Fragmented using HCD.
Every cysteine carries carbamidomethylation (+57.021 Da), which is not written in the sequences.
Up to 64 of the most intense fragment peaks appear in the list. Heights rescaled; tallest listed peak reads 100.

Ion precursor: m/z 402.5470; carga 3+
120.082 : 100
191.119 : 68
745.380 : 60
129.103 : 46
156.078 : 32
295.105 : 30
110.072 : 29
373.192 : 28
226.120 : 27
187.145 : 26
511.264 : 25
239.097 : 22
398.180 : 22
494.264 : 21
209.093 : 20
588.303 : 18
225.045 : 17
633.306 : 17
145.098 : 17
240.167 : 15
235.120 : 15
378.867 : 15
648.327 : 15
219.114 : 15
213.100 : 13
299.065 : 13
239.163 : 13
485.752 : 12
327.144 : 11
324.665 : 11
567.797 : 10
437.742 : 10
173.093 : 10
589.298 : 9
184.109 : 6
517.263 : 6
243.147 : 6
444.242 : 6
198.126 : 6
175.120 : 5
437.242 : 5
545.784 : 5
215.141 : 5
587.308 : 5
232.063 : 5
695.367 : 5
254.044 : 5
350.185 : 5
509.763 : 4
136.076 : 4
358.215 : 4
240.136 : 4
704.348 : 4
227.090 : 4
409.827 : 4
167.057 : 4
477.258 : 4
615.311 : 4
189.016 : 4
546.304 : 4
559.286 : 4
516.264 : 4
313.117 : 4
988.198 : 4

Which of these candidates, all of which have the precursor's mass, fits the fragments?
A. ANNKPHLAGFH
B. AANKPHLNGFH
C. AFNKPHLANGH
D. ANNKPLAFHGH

Choose C, AFNKPHLANGH. Count the b and y ions that match: 2 for A, 2 for B, 14 for C and 3 for D.

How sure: 0.99
Peaks accounted for: 110.072: imm H, 120.082: imm F, 156.078: y1, 191.119: a2, 213.100: y2, 219.114: b2, 235.120: int(PH), 243.147: int(NK), 324.665: y6++, 327.144: y3, 373.192: y7++, 378.867: y10+++, 398.180: y4, 437.242: y8++, 477.258: int(NKPH), 485.752: y9-NH3++, 494.264: y9++, 511.264: y5, 517.263: b10-NH3++, 559.286: y10-NH3++, 567.797: y10++, 648.327: y6, 695.367: b6, 745.380: y7